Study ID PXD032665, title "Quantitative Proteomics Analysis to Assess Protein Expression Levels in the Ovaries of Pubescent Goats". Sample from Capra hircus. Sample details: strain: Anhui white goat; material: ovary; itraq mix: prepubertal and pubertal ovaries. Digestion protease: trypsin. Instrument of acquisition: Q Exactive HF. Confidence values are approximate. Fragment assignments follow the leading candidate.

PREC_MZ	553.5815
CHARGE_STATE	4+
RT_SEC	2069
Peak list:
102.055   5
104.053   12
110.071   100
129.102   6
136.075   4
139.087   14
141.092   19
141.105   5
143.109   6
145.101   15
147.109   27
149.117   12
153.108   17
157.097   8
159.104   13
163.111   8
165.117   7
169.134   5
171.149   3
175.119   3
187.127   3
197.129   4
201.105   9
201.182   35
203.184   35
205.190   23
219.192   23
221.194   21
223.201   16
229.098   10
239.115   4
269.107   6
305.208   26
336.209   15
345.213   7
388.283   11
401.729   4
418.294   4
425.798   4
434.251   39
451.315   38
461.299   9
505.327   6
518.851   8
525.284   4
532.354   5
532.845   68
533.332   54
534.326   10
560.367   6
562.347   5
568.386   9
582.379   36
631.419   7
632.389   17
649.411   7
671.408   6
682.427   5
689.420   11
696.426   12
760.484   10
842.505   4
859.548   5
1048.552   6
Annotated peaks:
ion	m/z
E immonium	102.055
M immonium	104.053
H immonium	110.071
internal-VP-CO	169.134
internal-VP	197.129
internal-PM-CO	201.105
internal-PM	229.098
internal-MH	269.107
tag ion	305.208
y3-H2O(2+)	336.209
y3(2+)	345.213
y4-H2O(2+)	401.729
b1	434.251
y1	451.315
a2	505.327
b4(2+)	532.845
b5(2+)	582.379
b3	632.389
y3-H2O	671.408
y3	689.420
b7(2+)	696.426
y6	1048.552
First choice: [iTRAQ8plex]-EVVK[iTRAQ8plex]VPMMHTK[iTRAQ8plex] (secure)
PTMs: an iTRAQ 8-plex tag on the N-terminus, an iTRAQ 8-plex tag on K4 and an iTRAQ 8-plex tag on K11
Chemical formula: C78[13C]21H171N24[15N]3O24S2
Theoretical neutral mass: 2210.3047 Da
Mass error: -3.5 ppm
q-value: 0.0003